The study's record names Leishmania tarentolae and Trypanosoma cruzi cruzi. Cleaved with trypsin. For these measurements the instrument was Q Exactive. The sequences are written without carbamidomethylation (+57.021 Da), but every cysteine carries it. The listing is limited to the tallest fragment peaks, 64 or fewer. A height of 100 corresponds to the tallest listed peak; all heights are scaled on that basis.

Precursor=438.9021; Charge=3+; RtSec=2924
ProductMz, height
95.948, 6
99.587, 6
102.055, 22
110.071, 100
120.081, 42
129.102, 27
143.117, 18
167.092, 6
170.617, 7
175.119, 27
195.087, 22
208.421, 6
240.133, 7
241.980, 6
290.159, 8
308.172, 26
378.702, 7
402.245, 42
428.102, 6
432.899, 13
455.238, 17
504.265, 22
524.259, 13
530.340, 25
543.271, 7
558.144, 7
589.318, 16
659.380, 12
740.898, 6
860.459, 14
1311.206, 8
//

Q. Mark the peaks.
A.
mz,ion
175.119,y1 +R
402.245,y3 +NI
530.340,y4 +K
659.380,y5 +E
860.459,y7 +SN
504.265,y8++ +F
589.318,y10++ +GI
195.087,b2 +HG
308.172,b3 +I
455.238,b4 +F
378.702,y6-NH3++
290.159,b3-H2O
524.259,b5-H2O
167.092,a2
432.899,precursor-H2O+++
102.055,imm E
110.071,imm H
120.081,imm F

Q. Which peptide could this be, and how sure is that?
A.
1. HGIFSNEKNIR (0.99)